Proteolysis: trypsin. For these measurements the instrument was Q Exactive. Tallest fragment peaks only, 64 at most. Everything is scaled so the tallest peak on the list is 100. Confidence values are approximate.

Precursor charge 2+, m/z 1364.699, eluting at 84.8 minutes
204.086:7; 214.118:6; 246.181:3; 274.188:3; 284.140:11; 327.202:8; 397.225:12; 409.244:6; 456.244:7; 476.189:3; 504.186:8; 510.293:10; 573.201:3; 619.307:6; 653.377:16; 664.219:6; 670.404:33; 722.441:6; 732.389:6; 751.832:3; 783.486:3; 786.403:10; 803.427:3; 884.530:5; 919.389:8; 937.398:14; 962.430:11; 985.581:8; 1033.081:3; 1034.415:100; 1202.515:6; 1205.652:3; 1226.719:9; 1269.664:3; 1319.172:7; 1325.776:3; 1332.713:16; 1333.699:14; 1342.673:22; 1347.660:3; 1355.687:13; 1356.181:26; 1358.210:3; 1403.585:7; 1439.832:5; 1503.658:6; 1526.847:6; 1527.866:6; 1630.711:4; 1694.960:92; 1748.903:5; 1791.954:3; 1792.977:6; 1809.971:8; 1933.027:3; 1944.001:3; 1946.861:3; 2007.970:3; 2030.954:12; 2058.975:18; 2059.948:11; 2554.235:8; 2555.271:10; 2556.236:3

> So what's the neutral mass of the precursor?
Neutral mass: 2727.383 Da; formula: (m/z − 1.00728) × 2.

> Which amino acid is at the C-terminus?
Lysine, i.e. K.

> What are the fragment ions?
ion	m/z
y(2) +VK	246.181
y(3) +Y	409.244
y(4) +T	510.293
y(6) +LV	722.441
b(2) +NV	214.118
b(3) +L	327.202
b(4) +E	456.244
b(5) +Y	619.307
b(6) +L	732.389
b(7) +A	803.427
y(10)-CH4SO	1205.652
y(15)-CH4SO	1748.903
y(17)-CH4SO	1933.027
b(7)-NH3	786.403
precursor-CH4SO(2+)	1332.713
precursor-NH3(2+)	1356.181

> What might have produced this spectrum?
NVLEYLAITEVVDRM(ox)EDLVTYVK [0.90]

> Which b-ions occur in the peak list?
b2, b3, b4, b5, b6 and b7.

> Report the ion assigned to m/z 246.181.
That's y(2) at m/z 246.181, in other words the last 2 residues (VK), charge 1+.

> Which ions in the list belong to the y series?
y2, y3, y4 and y6.

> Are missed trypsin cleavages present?
1 skipped, after R14.